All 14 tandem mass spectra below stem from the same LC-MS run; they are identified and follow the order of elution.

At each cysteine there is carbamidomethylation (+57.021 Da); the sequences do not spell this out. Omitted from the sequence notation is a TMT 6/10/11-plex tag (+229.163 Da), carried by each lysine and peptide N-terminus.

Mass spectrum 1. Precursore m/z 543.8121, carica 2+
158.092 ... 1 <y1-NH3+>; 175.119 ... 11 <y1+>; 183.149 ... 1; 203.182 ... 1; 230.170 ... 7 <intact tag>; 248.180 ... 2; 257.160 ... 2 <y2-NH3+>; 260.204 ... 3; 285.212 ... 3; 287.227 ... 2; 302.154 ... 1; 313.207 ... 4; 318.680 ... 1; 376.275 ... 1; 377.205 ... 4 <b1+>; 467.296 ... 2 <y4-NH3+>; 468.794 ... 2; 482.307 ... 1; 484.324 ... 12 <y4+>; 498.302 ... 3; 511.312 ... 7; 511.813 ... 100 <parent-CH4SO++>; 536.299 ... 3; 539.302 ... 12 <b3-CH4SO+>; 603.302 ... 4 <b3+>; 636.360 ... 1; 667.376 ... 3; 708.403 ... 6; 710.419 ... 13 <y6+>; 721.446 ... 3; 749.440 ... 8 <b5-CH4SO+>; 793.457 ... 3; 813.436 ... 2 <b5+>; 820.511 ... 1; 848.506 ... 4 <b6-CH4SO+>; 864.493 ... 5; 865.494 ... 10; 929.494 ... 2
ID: M[+15.9949]PEPIVR - 0.95
Monoisotopic mass: 1085.6106 Da; Intensity explained: 73%; Observed mass: 1085.610 Da; Order taken from the database: P2-E3, P4-I5

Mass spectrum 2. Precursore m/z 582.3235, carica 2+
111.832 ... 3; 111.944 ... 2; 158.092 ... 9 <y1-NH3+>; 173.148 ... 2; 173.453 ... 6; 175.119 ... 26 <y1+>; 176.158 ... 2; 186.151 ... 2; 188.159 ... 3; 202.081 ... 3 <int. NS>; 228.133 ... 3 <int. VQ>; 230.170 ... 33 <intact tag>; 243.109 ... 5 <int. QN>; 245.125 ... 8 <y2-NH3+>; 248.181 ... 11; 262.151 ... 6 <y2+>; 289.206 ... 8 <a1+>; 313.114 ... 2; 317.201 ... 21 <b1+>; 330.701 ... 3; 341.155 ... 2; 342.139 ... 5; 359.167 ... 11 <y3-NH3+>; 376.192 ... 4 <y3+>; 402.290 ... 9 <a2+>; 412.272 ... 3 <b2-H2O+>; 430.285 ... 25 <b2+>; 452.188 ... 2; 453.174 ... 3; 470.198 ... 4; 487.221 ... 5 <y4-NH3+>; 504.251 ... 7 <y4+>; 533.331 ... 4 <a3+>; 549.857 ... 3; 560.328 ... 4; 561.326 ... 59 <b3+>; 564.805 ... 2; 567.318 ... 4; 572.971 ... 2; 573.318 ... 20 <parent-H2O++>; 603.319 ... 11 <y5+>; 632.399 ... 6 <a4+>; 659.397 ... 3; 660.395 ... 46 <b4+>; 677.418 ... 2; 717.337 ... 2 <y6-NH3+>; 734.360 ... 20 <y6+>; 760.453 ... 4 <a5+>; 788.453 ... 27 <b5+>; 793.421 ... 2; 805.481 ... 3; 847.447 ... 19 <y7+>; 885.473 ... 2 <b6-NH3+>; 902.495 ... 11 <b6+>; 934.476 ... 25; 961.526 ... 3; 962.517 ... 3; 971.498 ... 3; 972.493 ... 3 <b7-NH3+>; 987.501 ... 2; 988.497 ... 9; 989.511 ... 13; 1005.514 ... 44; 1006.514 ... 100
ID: SIMVQNSR - 0.99
Monoisotopic mass: 1162.6331 Da; Intensity explained: 60%; Observed mass: 1162.632 Da; Order taken from the database: none

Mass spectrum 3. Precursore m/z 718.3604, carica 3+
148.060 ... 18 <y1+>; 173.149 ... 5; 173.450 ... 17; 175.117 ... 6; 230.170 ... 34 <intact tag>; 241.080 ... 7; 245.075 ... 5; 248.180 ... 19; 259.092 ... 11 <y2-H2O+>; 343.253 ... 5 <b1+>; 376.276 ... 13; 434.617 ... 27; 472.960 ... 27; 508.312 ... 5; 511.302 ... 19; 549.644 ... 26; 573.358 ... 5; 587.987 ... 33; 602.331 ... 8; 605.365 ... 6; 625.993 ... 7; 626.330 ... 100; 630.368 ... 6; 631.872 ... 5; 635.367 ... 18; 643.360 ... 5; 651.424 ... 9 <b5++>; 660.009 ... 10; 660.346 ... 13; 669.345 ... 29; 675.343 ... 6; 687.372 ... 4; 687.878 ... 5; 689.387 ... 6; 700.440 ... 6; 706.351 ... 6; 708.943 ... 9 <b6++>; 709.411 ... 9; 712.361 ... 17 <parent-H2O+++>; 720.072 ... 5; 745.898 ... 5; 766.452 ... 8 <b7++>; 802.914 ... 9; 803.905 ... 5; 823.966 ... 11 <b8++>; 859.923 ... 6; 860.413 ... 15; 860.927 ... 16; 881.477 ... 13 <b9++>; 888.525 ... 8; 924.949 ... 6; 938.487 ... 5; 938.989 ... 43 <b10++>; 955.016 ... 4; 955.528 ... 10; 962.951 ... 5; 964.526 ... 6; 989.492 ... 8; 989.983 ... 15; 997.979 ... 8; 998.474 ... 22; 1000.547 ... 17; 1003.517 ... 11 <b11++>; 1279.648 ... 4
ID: LKKEDDDDDDEE - 0.99
Monoisotopic mass: 2152.0628 Da; Intensity explained: 23%; Observed mass: 2152.059 Da; Order taken from the database: K2-D5

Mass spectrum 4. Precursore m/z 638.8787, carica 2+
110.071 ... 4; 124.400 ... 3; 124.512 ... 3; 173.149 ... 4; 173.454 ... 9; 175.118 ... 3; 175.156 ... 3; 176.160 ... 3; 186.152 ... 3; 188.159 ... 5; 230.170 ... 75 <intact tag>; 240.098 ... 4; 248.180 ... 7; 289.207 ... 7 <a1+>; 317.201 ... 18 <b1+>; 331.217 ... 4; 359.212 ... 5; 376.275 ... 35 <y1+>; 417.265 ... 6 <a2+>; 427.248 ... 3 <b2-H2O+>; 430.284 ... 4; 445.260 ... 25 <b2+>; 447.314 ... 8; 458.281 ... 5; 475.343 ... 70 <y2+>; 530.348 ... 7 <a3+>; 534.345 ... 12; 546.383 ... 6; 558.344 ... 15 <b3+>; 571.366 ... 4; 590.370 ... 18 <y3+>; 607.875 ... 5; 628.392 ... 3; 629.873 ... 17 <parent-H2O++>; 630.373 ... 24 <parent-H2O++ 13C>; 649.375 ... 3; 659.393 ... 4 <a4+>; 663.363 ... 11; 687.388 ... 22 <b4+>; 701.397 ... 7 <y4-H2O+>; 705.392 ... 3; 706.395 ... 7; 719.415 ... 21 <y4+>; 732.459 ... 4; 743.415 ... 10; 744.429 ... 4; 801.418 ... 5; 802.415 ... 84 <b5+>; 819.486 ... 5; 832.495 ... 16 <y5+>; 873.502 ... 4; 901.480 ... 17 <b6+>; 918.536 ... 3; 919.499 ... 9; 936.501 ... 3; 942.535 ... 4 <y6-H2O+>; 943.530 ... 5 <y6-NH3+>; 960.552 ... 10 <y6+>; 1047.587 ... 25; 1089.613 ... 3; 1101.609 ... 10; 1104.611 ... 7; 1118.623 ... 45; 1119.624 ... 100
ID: SQLEDVK - 0.99
Monoisotopic mass: 1275.7440 Da; Intensity explained: 58%; Observed mass: 1275.743 Da; Order taken from the database: none

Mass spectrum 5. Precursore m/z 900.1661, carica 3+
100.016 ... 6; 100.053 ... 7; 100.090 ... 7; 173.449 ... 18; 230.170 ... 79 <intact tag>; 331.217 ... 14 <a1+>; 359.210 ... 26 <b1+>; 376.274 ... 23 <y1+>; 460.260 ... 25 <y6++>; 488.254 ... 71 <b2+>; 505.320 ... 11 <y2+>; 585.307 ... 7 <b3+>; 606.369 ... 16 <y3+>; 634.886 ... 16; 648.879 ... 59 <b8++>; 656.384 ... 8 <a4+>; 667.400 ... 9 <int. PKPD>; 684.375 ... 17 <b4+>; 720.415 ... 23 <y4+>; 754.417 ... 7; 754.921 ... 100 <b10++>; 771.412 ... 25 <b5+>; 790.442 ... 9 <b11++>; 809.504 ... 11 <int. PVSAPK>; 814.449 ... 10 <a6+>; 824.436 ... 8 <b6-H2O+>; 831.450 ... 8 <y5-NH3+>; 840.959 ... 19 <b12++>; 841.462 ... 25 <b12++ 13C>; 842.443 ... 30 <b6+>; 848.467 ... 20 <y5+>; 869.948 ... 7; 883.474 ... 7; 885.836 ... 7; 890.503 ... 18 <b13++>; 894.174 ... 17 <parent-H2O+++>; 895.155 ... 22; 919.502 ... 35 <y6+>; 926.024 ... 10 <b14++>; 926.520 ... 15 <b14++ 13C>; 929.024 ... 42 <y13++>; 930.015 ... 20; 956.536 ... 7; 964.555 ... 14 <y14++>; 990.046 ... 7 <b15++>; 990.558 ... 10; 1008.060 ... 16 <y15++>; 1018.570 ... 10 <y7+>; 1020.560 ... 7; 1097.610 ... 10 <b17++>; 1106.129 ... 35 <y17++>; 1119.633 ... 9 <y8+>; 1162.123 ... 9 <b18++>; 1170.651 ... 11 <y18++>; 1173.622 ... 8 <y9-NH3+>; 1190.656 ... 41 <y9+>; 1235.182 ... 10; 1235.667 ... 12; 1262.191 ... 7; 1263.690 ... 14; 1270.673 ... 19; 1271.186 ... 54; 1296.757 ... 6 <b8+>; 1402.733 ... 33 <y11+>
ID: EEPVSAPKPDATVAQNTEK - 0.99
Monoisotopic mass: 2697.4794 Da; Intensity explained: 79%; Observed mass: 2697.476 Da; Order taken from the database: P7-K8, P9-D10

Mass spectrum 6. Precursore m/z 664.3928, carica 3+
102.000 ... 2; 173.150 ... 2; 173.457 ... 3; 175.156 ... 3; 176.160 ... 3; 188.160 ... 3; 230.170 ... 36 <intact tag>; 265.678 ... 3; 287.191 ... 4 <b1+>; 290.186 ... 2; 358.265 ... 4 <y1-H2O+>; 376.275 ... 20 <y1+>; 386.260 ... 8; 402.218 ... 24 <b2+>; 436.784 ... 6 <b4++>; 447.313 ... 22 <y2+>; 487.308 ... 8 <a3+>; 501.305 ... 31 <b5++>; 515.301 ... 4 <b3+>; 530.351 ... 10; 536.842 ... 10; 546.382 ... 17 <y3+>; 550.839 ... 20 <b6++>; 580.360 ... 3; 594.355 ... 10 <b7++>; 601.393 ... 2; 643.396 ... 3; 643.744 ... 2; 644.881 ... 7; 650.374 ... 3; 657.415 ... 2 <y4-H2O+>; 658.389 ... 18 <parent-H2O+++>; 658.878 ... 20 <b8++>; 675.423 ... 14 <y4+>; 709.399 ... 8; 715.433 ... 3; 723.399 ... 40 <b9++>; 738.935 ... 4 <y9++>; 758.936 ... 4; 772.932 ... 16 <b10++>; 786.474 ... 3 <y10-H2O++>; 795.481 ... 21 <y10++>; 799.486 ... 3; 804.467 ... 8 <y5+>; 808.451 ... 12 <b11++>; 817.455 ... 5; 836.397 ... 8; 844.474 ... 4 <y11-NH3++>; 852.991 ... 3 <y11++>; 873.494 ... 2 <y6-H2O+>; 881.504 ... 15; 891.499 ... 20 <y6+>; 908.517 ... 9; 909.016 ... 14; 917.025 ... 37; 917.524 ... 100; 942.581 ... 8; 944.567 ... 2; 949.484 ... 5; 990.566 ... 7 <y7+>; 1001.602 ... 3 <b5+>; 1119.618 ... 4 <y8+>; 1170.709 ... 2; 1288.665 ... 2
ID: GDLKEVSEEVAK - 0.99
Monoisotopic mass: 1990.1555 Da; Intensity explained: 58%; Observed mass: 1990.157 Da; Order taken from the database: none

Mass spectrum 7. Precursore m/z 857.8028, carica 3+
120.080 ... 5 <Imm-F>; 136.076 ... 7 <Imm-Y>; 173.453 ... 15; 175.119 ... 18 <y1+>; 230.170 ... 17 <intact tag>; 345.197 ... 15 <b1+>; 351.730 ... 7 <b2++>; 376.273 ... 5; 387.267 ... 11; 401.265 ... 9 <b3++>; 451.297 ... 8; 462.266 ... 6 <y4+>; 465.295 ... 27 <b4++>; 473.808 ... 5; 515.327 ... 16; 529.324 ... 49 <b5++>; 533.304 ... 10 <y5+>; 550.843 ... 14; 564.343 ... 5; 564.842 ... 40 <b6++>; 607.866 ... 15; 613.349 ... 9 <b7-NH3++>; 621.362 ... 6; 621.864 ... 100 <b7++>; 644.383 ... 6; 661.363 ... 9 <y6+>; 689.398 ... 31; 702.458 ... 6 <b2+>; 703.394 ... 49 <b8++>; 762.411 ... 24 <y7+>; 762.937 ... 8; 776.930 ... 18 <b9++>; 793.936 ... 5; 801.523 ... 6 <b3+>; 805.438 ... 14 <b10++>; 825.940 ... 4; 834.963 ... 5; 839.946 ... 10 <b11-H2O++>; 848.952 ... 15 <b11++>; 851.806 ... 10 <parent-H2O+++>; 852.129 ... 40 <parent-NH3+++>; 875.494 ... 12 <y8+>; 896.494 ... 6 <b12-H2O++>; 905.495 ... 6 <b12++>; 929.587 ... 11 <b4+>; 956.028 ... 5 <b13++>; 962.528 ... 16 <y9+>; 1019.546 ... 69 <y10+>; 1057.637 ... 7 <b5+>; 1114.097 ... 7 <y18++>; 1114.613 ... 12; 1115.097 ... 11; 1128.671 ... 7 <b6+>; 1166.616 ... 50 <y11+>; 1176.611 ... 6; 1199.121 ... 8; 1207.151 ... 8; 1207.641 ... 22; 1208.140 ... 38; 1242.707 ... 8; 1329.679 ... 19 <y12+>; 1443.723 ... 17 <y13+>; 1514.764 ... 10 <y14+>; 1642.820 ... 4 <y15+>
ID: DKVQQANYFGSLTQASSIR - 0.99
Monoisotopic mass: 2570.3858 Da; Intensity explained: 74%; Observed mass: 2570.387 Da; Order taken from the database: S16-I18

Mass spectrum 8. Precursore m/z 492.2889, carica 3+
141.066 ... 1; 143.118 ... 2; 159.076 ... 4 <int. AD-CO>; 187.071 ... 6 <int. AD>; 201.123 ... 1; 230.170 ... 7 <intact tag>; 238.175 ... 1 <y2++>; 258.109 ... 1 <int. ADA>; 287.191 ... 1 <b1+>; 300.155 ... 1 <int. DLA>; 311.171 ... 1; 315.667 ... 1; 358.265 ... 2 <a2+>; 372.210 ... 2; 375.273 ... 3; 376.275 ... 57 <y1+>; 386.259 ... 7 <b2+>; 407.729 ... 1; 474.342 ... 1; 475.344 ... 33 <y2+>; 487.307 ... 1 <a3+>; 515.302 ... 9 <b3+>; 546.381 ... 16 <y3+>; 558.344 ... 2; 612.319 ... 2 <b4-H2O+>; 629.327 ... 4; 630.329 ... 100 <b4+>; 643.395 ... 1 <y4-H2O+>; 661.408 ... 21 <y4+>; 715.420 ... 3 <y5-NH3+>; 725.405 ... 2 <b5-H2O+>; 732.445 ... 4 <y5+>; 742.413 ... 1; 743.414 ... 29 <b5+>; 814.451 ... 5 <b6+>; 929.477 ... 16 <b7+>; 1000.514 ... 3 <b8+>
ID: GVEDLADAVK - 0.99
Monoisotopic mass: 1473.8445 Da; Intensity explained: 94%; Observed mass: 1473.845 Da; Order taken from the database: none

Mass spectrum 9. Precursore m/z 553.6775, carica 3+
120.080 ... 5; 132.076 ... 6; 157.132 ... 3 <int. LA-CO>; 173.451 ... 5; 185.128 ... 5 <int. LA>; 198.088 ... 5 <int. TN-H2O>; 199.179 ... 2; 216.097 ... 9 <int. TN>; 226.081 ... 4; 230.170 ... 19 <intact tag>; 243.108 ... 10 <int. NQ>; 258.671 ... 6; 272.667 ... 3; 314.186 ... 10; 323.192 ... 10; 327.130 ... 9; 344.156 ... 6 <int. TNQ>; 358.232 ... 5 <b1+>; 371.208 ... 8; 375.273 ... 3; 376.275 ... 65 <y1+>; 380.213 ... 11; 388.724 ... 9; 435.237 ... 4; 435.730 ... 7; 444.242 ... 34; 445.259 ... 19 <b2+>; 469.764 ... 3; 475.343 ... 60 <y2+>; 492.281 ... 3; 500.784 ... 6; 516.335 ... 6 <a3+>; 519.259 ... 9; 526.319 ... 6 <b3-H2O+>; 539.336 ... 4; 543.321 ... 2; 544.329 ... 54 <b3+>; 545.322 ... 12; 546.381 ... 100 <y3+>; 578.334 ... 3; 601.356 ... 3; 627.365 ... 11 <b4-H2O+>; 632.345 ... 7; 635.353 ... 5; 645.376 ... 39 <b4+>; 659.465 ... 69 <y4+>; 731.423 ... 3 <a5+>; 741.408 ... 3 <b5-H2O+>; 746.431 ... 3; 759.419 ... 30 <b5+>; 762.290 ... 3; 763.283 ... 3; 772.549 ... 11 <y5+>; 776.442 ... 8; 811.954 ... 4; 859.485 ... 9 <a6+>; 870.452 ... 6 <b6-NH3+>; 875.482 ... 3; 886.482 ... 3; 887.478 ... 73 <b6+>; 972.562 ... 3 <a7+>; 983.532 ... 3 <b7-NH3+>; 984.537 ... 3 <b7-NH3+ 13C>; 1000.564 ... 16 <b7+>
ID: QSVTNQLLAVK - 0.99
Monoisotopic mass: 1658.0133 Da; Intensity explained: 74%; Observed mass: 1658.011 Da; Order taken from the database: none

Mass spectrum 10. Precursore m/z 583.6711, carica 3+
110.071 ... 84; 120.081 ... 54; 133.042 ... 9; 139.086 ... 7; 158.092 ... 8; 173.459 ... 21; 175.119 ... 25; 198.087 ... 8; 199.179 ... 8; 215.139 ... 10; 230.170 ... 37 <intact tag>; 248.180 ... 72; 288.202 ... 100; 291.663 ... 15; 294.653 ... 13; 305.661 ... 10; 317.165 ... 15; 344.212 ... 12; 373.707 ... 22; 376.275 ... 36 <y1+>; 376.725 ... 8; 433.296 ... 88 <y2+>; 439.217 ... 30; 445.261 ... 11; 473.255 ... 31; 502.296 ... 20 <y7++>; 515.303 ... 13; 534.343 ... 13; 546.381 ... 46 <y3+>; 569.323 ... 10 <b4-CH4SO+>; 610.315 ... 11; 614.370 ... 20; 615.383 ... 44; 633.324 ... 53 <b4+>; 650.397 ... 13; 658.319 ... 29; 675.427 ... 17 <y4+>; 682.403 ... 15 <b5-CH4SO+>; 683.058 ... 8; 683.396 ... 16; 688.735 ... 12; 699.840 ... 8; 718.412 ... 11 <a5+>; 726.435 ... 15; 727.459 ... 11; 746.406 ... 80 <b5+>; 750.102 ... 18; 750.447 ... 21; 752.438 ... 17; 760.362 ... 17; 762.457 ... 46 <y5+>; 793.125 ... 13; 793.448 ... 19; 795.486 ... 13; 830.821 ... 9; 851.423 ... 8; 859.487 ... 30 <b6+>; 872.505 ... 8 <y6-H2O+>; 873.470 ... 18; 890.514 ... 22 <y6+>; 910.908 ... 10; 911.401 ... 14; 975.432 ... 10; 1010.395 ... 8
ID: AM[+15.9949]ANLIQSELGK - 0.99
Monoisotopic mass: 1747.9908 Da; Intensity explained: 35%; Observed mass: 1747.991 Da; Order taken from the database: A1-N4

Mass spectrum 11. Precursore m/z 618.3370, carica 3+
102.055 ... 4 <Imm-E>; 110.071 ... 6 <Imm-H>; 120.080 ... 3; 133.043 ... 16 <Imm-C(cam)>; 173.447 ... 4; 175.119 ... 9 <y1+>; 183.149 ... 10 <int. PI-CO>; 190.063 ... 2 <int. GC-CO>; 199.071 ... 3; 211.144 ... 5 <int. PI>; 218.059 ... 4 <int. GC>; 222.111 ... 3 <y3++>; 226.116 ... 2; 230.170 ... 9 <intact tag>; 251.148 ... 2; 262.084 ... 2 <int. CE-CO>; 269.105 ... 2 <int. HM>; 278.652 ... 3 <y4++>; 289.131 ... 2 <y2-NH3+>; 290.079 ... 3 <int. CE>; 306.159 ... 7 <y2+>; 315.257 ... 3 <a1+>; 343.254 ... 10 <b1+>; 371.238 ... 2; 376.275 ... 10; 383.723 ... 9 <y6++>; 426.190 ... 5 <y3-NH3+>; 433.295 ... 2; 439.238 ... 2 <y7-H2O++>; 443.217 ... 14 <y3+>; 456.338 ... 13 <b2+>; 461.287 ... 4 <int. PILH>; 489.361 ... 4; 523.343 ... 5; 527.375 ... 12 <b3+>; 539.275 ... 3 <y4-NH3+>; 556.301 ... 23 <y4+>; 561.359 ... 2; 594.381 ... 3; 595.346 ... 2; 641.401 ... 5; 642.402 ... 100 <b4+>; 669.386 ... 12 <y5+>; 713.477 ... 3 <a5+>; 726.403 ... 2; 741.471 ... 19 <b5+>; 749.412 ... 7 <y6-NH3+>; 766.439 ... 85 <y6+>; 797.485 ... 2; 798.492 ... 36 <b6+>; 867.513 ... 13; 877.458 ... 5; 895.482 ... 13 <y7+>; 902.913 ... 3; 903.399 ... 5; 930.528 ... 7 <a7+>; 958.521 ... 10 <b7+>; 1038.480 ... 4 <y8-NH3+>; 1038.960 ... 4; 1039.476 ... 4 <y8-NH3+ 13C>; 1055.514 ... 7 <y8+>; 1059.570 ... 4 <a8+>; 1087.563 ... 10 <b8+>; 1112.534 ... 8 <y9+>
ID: LIADVGCEPILHMR - 0.99
Monoisotopic mass: 1851.9902 Da; Intensity explained: 86%; Observed mass: 1851.989 Da; Order taken from the database: none

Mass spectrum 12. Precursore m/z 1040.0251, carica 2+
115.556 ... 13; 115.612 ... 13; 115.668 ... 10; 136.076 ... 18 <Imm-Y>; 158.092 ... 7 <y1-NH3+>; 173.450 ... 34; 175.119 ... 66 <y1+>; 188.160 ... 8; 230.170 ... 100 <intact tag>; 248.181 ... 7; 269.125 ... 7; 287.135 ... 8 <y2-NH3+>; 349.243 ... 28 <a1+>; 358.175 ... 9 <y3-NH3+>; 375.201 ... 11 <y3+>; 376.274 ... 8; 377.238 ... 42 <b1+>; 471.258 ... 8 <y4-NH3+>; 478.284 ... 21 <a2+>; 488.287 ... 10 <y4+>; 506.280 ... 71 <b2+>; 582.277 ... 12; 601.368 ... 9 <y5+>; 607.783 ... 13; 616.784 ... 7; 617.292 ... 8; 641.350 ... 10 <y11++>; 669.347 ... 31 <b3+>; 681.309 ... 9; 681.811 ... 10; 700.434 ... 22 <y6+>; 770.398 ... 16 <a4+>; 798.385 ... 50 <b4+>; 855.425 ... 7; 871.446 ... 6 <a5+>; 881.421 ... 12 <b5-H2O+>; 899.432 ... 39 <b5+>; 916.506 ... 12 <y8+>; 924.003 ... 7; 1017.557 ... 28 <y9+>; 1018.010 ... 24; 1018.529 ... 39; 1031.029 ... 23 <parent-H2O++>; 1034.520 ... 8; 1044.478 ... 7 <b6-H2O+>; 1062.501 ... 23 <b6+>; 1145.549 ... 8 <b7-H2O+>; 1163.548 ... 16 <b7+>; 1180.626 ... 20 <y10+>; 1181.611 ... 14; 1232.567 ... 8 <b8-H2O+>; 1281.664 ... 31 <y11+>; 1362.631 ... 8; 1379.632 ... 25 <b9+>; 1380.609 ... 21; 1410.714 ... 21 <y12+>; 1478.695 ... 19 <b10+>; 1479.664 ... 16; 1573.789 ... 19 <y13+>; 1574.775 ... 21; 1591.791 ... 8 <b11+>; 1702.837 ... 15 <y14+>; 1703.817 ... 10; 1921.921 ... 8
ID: FEYETYTSEVILAER - 0.99
Monoisotopic mass: 2078.0411 Da; Intensity explained: 72%; Observed mass: 2078.036 Da; Order taken from the database: S8-E9, A13-E14

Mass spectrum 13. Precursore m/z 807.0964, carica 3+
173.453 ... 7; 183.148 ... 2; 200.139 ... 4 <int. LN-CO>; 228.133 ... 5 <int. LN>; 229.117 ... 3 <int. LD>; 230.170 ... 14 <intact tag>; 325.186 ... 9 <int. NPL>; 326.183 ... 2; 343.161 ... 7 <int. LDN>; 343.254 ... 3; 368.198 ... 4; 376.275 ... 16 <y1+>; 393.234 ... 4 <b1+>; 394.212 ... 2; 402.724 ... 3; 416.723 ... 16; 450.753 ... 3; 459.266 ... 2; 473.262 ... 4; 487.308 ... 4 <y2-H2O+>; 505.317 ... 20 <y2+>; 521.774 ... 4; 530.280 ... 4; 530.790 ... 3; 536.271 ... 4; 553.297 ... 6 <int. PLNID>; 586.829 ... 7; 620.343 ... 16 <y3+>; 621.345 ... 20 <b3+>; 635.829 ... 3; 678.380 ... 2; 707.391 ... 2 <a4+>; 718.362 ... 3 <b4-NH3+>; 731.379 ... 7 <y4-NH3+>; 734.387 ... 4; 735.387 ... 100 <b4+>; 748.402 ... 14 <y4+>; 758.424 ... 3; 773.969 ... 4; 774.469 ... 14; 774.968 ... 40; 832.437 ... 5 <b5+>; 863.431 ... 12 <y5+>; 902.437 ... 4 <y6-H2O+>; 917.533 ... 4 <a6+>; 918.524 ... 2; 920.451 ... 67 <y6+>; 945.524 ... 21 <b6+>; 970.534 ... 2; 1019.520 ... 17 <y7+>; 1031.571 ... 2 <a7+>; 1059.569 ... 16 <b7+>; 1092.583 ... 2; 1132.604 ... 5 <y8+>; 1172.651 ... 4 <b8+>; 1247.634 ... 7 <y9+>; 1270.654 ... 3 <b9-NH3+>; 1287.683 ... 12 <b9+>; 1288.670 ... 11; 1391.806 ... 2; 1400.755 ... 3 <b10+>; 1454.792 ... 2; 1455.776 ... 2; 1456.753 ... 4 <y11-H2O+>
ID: YLDNPLNIDLVGDQDEK - 0.99
Monoisotopic mass: 2418.2684 Da; Intensity explained: 73%; Observed mass: 2418.267 Da; Order taken from the database: L2-D3

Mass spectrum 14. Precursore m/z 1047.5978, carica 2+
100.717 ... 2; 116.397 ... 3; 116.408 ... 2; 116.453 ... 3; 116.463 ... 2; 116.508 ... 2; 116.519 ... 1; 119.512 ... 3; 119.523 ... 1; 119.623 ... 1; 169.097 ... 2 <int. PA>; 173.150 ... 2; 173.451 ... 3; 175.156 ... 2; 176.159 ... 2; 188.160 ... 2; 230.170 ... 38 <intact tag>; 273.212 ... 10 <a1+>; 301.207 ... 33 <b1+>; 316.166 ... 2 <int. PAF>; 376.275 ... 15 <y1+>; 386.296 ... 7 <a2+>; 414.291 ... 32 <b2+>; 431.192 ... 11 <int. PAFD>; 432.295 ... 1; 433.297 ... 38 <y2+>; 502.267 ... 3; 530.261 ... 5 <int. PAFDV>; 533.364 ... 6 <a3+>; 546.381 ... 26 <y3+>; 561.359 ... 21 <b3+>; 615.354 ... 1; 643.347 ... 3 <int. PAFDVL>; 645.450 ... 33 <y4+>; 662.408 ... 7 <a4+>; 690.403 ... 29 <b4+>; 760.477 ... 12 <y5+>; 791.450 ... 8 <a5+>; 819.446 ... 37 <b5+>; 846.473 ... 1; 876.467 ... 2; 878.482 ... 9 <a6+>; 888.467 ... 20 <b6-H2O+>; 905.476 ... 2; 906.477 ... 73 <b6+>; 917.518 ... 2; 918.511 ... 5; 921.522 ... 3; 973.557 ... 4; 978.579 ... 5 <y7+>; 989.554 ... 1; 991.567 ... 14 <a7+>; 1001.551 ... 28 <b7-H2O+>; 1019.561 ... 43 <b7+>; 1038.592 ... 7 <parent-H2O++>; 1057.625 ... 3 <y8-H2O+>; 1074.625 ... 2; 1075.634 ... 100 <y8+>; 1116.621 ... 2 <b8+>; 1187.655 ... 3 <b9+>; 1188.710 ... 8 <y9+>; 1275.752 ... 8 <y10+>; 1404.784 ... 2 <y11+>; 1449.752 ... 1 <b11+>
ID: ALFEESIPAFDVLGK - 0.99
Monoisotopic mass: 2093.1814 Da; Intensity explained: 92%; Observed mass: 2093.181 Da; Order taken from the database: none

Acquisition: The biological material was derived from Arabidopsis thaliana. Cleavage enzyme: trypsin. Fragment spectra were generated by HCD and measured on Q Exactive.